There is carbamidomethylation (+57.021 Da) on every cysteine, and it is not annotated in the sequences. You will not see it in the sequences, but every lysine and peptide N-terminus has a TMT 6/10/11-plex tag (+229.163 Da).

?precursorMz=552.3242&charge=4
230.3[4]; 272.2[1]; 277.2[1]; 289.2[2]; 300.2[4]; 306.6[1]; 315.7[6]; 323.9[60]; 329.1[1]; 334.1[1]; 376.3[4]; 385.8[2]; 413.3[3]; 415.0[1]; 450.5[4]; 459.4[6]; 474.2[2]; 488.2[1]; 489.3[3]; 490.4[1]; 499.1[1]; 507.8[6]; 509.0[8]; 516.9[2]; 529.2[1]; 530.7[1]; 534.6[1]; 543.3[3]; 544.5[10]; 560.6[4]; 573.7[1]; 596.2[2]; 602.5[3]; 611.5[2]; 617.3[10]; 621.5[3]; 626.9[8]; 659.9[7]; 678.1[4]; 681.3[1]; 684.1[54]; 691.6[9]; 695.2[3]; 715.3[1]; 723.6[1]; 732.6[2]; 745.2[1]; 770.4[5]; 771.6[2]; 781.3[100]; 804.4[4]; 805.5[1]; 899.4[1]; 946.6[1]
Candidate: VCAVKAPGFGDNRK
Conf.: 99%
Molecular formula: C89[13C]12H167N24[15N]3O25S
Precursor mass error: +0.7 ppm
Bonds covered: 7 of 13
Order not fixed by the main ion series: V1-C2, A3-K5, P7-G8, G10-D11, N12-R13
Ions assigned: 376.3: y1, 323.9: y3++, 489.3: b2, 509.0: b5++, 544.5: b6++, 621.5: b8++, 695.2: b9++, 781.3: b11++, 490.4: b2 isotope

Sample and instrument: This one is from Saccharomyces cerevisiae. Experimental condition: run type: fraction series; method: TMT 2-plex, multinotch SPS-MS3, Orbitrap Fusion; fraction: fraction 7. The fragment scans are low resolution (about ±0.5 m/z).